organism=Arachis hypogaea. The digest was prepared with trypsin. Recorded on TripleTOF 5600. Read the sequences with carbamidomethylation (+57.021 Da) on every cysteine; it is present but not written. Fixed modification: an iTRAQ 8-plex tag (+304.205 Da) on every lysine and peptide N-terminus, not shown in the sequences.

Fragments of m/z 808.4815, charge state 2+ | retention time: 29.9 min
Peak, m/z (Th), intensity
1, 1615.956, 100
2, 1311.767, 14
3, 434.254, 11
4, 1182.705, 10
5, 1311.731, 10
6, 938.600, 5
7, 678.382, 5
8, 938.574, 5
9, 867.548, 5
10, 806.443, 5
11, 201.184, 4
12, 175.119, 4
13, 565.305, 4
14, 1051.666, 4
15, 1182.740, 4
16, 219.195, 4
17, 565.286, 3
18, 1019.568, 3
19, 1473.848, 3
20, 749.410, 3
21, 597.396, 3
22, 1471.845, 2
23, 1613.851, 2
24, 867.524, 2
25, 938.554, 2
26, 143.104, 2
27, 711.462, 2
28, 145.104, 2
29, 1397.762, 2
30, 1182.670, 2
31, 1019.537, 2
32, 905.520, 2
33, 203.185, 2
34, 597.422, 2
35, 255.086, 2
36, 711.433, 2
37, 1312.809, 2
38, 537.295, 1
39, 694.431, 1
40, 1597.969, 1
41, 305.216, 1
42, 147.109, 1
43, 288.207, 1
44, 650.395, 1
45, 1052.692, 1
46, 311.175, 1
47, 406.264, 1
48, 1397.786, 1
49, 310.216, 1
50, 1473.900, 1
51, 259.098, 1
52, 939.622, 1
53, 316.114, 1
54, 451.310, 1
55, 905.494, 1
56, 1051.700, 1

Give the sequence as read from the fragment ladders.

Precursor (2+) at m/z 808.4815: neutral mass 1614.948 Da.

Here is the y series, read from the C-terminus and starting from water plus a proton (19.018):
y1 175.119: +156.101 = R
y2 288.207: +113.088 = L/I
y ion 711.462: +423.255 = a gap of unknown composition
y ion 867.548: +156.086 = a gap (could be R, or G + V, in either order)
y ion 938.574: +71.026 = A
y ion 1051.666: +113.092 = L/I
y ion 1182.705: +131.039 = M
Gap from the last y ion to MH+: 433.25 = E with the terminal +304.21

b ladder from the N-terminus, baseline proton = 1.007:
b1 434.254: +433.247 = E with the terminal +304.21
b2 565.305: +131.051 = M
b3 678.382: +113.077 = L/I
b4 749.410: +71.028 = A
b5 806.443: +57.033 = G
b6 905.494: +99.051 = V
b7 1019.537: +114.043 = N

Given the precursor mass, the b ion at 1019.537 and the y ion at 288.207 break bonds that are 309.22 apart: a gap of unknown composition

These steps get as far as EMLAGVN<309.22>LR, leaving the gaps open. Leu and Ile weigh the same, so both are written L.

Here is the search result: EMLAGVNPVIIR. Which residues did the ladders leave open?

PVI weighs 309.205, for the gap of 309.22.
Whole peptide: calculated 1614.943 Da, measured 1614.948.

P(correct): 99%
Peak annotations: {"175.119": "y1", "288.207": "y2", "310.216": "int(PVI)", "311.175": "int(VNP)", "406.264": "a1", "434.254": "b1", "537.295": "a2", "565.305": "b2", "650.395": "a3", "678.382": "b3", "694.431": "y6-NH3", "711.462": "y6", "749.410": "b4", "806.443": "b5", "867.548": "y8", "905.494": "b6", "938.574": "y9", "1019.537": "b7", "1051.666": "y10", "1182.705": "y11", "1311.731": "b10-NH3", "1615.956": "precursor"}